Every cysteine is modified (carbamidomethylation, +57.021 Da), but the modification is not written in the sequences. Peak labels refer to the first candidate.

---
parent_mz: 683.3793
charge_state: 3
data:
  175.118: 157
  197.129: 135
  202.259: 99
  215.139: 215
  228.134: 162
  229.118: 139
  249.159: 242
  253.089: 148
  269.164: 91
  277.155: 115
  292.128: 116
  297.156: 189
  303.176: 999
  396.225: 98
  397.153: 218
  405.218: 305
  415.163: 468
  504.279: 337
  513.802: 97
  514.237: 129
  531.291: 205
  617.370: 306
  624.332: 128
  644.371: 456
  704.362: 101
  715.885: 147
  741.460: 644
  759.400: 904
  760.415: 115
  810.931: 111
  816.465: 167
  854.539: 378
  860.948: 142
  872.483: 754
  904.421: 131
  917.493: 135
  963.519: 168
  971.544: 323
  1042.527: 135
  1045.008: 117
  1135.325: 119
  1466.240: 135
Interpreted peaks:
| m/z | ion |
|---|---|
| 175.118 | y1 +R |
| 303.176 | y2 +Q |
| 531.291 | y4 +ID |
| 644.371 | y5 +L |
| 759.400 | y6 +D |
| 872.483 | y7 +L |
| 971.544 | y8 +V |
| 715.885 | y12^2+ |
| 277.155 | b2 +LY |
| 405.218 | b3 +Q |
| 504.279 | b4 +V |
| 617.370 | b5 +I |
| 249.159 | a2 |
| 228.134 | int. QV |
| 229.118 | int. LD |
| 292.128 | int. YQ |
| 297.156 | int. PAQ |
| 396.225 | int. PAQV |
| 624.332 | int. PAQVLD |
Proposed peptide: LYQVIYPAQVLDLIDQR at M+1
Match probability: 90%
Monoisotopic mass: 2046.1150 Da | Intensity explained: 59% | Bond coverage: 11 of 16

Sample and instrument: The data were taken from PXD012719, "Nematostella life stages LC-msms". Biological source: Nematostella vectensis. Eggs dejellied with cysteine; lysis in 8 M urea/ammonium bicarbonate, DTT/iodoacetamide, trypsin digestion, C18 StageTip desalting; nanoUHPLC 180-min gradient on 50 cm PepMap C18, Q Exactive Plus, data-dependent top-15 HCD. Enzyme: trypsin. Fragments with a clear isotope pattern were recalculated as singly charged ions.